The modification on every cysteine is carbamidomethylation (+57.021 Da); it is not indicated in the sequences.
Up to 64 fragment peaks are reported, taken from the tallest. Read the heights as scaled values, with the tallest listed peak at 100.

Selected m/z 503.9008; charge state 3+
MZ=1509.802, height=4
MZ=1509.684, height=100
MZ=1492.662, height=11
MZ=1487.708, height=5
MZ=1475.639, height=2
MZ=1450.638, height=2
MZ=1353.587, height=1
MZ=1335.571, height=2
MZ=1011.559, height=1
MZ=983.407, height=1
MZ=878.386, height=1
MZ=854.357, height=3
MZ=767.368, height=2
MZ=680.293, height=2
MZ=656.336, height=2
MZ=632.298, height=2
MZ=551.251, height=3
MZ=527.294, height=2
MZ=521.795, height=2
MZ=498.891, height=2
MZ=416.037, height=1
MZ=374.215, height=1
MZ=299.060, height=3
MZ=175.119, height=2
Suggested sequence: not identified

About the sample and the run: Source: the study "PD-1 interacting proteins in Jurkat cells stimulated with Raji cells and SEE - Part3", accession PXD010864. Derived from Homo sapiens. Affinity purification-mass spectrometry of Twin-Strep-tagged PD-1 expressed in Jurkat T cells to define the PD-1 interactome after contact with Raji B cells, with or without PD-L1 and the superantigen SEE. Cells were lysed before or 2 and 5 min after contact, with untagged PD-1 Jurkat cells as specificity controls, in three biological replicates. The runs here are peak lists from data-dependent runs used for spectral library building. Experimental condition: strain: Jurkat T cells with Raji B cells; material: cell lysate; extract: Strep-Tactin affinity purification of PD-1 complexes. Proteins were subjected to digestion with trypsin. Instrument for these spectra: Orbitrap Fusion Lumos. These are deconvoluted peaks, so an ion of higher charge, the precursor included, can appear at its 1+ m/z.